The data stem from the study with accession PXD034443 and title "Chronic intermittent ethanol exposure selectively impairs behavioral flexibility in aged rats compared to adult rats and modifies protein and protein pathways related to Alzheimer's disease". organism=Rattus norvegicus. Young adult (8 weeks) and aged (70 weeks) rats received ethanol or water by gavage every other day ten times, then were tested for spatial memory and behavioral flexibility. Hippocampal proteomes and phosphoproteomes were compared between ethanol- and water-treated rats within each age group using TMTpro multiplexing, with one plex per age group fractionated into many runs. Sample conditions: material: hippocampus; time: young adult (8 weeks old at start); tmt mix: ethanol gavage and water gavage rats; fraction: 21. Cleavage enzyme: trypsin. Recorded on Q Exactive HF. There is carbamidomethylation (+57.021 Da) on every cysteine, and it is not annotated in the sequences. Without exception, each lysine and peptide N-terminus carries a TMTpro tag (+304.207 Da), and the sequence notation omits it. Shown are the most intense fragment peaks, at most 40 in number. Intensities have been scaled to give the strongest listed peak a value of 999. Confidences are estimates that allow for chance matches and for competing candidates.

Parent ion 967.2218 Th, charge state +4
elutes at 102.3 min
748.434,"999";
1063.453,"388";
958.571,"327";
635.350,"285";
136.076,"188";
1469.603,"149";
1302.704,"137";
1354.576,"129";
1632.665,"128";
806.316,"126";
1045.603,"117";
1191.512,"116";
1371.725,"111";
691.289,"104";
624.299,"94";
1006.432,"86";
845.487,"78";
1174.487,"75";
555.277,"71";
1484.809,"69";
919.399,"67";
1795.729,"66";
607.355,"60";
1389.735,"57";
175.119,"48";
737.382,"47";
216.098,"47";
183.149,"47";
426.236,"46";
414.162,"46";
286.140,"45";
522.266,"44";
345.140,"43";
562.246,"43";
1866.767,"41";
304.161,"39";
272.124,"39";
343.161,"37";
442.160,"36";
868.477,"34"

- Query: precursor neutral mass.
  3864.858 Da, where the mass equals 4 times (m/z − 1.00728).

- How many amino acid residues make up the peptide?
  Peptide length = 31 residues.

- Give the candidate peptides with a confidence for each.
  CGILPISQESLILGDVAYYDYQGSLDEEEER (very strong)

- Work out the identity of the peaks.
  {"imm Y": 136.076, "y1": 175.119, "internal-SQ": 216.098, "internal-GDV": 272.124, "internal-LGD": 286.140, "y2": 304.161, "internal-GDVA": 343.161, "internal-SQE": 345.140, "internal-PISQ": 426.236, "internal-YYD": 442.160, "b2": 522.266, "internal-PISQE": 555.277, "y4": 562.246, "a3": 607.355, "b3": 635.350, "y5": 691.289, "b4": 748.434, "y6": 806.316, "b5": 845.487, "y7": 919.399, "b6": 958.571, "y8": 1006.432, "b7": 1045.603, "y9": 1063.453, "y10-NH3": 1174.487, "y10": 1191.512, "b9": 1302.704, "y11": 1354.576, "b10-H2O": 1371.725, "b10": 1389.735, "y12": 1469.603, "b11-H2O": 1484.809, "y13": 1632.665, "y14": 1795.729, "y15": 1866.767}

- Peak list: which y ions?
  y1, y2, y4, y5, y6, y7, y8, y9, y10, y11, y12, y13, y14 and y15.

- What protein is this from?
  Gamma-adducin (Add3, Q62847), residues 245 to 275.